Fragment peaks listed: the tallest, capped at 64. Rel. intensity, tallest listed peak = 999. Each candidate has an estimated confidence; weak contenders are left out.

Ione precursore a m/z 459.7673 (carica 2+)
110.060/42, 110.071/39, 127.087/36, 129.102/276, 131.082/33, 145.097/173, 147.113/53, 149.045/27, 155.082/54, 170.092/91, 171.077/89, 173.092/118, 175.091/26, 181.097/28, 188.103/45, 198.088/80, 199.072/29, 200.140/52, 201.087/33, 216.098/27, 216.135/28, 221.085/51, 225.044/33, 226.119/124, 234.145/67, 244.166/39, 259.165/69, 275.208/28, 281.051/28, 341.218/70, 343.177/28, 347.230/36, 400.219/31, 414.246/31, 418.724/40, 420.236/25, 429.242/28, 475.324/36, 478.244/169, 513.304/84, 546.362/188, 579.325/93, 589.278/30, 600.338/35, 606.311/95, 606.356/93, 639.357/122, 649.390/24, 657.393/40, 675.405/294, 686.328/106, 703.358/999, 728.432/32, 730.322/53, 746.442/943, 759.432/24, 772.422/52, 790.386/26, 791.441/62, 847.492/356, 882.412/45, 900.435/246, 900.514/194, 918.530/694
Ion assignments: y1 = 147.113; y2 = 234.145; y3 = 347.230; y4 = 475.324; y5 = 546.362; y6 = 675.405; y7 = 746.442; y8 = 847.492; b2 = 173.092; b8 = 772.422; y1-H2O = 129.102; y6-H2O = 657.393; y7-H2O = 728.432; b2-H2O = 155.082; b3-H2O = 226.119; a2 = 145.097; a3 = 216.135; precursor = 918.530; int(AEAK) = 400.219
Candidate peptides: {"ATAEAKISK": "almost certain"}
Chemical formula: C39H71N11O14
Monoisotopic mass: 917.5182 Da
Intensity explained: 50%
Protein: Protein FAM161B (FAM161B, Q96MY7)
Location: 279-287
Neutral mass: 917.520 Da
Order taken from the database: none

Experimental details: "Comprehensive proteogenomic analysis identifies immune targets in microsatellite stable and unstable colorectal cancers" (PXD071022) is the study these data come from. The origin of the sample is Homo sapiens. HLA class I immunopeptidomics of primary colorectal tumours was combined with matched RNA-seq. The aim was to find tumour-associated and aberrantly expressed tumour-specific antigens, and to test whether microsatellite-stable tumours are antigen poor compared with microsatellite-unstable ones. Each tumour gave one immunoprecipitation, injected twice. Sample details: material: primary tumor tissue (colon); clinical group: colorectal adenocarcinoma; extract: HLA class I peptides (W6/32 immunoprecipitation). Enzyme field: none; sample not digested. The instrument was Orbitrap Ascend.